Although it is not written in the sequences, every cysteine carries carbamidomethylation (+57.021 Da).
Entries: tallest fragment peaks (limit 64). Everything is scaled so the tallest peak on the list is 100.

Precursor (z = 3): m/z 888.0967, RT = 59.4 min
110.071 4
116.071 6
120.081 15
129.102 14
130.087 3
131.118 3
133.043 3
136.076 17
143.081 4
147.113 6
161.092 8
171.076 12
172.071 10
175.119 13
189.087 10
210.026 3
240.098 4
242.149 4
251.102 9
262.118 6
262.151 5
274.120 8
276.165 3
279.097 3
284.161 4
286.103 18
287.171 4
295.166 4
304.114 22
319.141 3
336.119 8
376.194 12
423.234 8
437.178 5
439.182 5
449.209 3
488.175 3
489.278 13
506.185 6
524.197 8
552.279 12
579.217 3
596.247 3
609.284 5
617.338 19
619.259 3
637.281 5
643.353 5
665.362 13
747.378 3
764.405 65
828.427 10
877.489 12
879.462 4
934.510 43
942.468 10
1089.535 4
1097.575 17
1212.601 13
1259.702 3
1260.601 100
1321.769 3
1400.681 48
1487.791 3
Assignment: [Acetyl]-TRATNYNAGDRSTDYGIFQINSR
How sure: 90%
Modified residues: acetylation on the N-terminus; Formula: C112H172N36O40; Precursor error: +5.7 ppm; Source protein: Lysozyme C (LYZ, P61626); Position in protein: 58-80; Species: Homo sapiens; Observed mass: 2661.268 Da; Residues the ladder does not order: T1-R11, S12-T13
Fragment assignments: 116.07 (a1) | 120.08 (imm(F)) | 136.08 (imm(Y)) | 161.09 (int ST-CO) | 171.08 (int ST-H2O) | 175.12 (y1) | 189.09 (int ST) | 242.15 (int QI) | 251.10 (int DY-CO) | 262.15 (y2) | 279.10 (int DY) | 286.10 (int STD-H2O) | 304.11 (int STD) | 336.12 (int DYG) | 376.19 (y3) | 489.28 (y4) | 617.34 (y5) | 747.38 (y6-NH3) | 764.41 (y6) | 877.49 (y7) | 934.51 (y8) | 1097.58 (y9) | 1212.60 (y10) | 1400.68 (y12)

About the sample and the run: The specimen is from Homo sapiens. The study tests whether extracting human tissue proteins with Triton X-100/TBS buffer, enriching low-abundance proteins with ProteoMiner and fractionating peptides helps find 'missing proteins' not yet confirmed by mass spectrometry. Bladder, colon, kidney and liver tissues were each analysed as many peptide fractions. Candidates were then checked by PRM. Fragmentation was done with HCD.